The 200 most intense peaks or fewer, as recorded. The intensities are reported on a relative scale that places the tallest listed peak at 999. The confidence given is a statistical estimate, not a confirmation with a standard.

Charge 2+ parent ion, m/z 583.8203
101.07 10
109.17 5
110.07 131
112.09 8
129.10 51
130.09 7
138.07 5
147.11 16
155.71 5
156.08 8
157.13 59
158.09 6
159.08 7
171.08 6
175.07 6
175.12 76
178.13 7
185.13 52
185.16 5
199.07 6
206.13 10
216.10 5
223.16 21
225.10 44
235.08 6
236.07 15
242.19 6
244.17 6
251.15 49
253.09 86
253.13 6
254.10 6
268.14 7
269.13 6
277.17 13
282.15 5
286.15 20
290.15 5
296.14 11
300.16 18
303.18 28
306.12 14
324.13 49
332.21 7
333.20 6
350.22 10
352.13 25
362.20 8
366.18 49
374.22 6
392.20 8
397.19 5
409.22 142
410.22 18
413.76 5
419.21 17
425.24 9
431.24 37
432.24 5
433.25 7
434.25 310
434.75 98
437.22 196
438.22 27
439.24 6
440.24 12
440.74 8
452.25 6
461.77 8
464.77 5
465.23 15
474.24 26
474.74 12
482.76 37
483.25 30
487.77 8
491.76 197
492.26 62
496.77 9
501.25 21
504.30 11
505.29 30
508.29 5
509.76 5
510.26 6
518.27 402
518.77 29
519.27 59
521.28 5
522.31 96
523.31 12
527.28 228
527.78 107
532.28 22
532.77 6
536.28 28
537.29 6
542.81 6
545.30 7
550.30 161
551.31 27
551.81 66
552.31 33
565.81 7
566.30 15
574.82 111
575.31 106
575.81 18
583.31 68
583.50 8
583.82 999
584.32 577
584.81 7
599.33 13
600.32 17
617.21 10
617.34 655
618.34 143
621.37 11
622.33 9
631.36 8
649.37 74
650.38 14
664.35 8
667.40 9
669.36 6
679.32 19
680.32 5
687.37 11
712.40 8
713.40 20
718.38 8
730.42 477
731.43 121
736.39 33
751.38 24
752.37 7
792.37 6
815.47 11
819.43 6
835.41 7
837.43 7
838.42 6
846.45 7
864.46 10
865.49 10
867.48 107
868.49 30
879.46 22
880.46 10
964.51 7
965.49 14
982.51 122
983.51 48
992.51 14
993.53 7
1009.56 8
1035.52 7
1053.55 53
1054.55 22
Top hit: IADHLVSQQR
Certainty: confident
Theoretical neutral mass: 1165.6204 Da; Precursor mass error: +4.9 ppm; Intensity explained: 86%; Bond coverage: 9 of 9
Explained peaks: 101.07: imm. Q, 110.07: imm. H, 112.09: imm. R-NH3, 157.13: a(2), 158.09: y(1)-NH3, 175.12: y(1), 185.13: b(2), 216.10: internal SQ, 223.16: internal HL-CO, 225.10: internal DH-CO, 251.15: internal HL, 253.09: internal DH, 254.10: internal DH 13C, 282.15: b(3)-H2O, 286.15: y(2)-NH3, 300.16: b(3), 303.18: y(2), 324.13: internal ADH, 350.22: internal HLV, 366.18: internal DHL, 409.22: a(4), 410.22: a(4) 13C, 419.21: b(4)-H2O, 425.24: y(7)-H2O++, 431.24: y(3), 432.24: y(3) 13C, 434.25: y(7)++, 434.75: y(7)++ 13C, 437.22: b(4), 438.22: b(4) 13C, 482.76: y(8)-H2O++, 483.25: y(8)-NH3++, 491.76: y(8)++, 492.26: y(8)++ 13C, 501.25: y(4)-NH3, 518.27: y(4), 519.27: y(4) 13C, 522.31: a(5), 523.31: a(5) 13C, 527.28: y(9)++, 527.78: y(9)++ 13C, 550.30: b(5), 551.31: b(5) 13C, 574.82: p-H2O++, 575.31: p-NH3++, 575.81: p-NH3++ 13C, 583.82: p++, 584.32: p++ 13C, 599.33: y(5)-H2O, 617.34: y(5), 618.34: y(5) 13C, 621.37: a(6), 631.36: b(6)-H2O, 649.37: b(6), 650.38: b(6) 13C, 713.40: y(6)-NH3, 730.42: y(6), 731.43: y(6) 13C, 846.45: b(8)-H2O, 864.46: b(8), 867.48: y(7), 868.49: y(7) 13C, 965.49: y(8)-NH3, 982.51: y(8), 983.51: y(8) 13C, 992.51: b(9), 1053.55: y(9), 1054.55: y(9) 13C

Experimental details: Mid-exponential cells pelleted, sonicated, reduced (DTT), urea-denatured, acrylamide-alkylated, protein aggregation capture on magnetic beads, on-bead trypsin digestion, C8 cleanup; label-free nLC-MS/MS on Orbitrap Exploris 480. Sample details: material: cells; genotype: wild type; treatment: electron donor: methanol; dose: 20 mM; medium: sulfate basal medium with cobalt and vitamin B12; time: mid-exponential phase. Proteolysis: trypsin. Acquired on Orbitrap Exploris 480 with HCD.